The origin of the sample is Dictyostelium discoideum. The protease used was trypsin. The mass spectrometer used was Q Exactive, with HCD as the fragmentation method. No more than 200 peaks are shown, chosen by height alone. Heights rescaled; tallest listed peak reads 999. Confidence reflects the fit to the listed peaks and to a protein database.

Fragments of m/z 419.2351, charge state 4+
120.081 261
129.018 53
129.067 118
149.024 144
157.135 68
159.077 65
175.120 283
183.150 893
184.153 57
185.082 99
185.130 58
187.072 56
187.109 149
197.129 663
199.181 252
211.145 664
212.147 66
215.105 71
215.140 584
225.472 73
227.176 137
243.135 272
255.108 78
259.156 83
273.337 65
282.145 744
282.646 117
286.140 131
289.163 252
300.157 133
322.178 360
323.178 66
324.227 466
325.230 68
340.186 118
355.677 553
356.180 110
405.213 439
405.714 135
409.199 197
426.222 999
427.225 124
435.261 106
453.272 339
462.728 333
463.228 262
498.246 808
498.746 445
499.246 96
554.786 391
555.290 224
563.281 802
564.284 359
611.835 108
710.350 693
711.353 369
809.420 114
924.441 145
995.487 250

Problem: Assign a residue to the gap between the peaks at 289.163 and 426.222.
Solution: Here the gap is 137.059, a match for histidine (H) with its residue mass of 137.059.

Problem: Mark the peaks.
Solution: 175.120 [y1], 289.163 [y2], 426.222 [y3], 563.281 [y4], 282.145 [y4^2+], 710.350 [y5], 355.677 [y5^2+], 809.420 [y6], 405.213 [y6^2+], 924.441 [y7], 462.728 [y7^2+], 995.487 [y8], 498.246 [y8^2+], 554.786 [y9^2+], 243.135 [b2], 340.186 [b3], 453.272 [b4], 409.199 [y3-NH3], 322.178 [b3-H2O], 435.261 [b4-H2O], 215.140 [a2], 157.135 [int(LA-CO)], 159.077 [int(AD-CO)], 183.150 [int(IP-CO)], 185.130 [int(LA)], 187.072 [int(AD)], 187.109 [int(DV-CO)], 199.181 [int(LL-CO)], 211.145 [int(IP)], 215.105 [int(DV)], 227.176 [int(LL)], 286.140 [int(ADV)], 300.157 [int(LAD)], 324.227 [int(IPL)], 120.081 [imm(F)], 184.153 [int(IP-CO) isotope], 212.147 [int(IP) isotope], 282.646 [y4^2+ isotope], 323.178 [b3-H2O isotope], 325.230 [int(IPL) isotope], 356.180 [y5^2+ isotope], 405.714 [y6^2+ isotope], 427.225 [y3 isotope], 463.228 [y7^2+ isotope], 498.746 [y8^2+ isotope], 499.246 [y8^2+ 2nd isotope], 555.290 [y9^2+ isotope], 564.284 [y4 isotope], 711.353 [y5 isotope]

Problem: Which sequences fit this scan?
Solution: {"EIPLLLADVFHHNR": "99%"}

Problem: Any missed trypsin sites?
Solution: None present.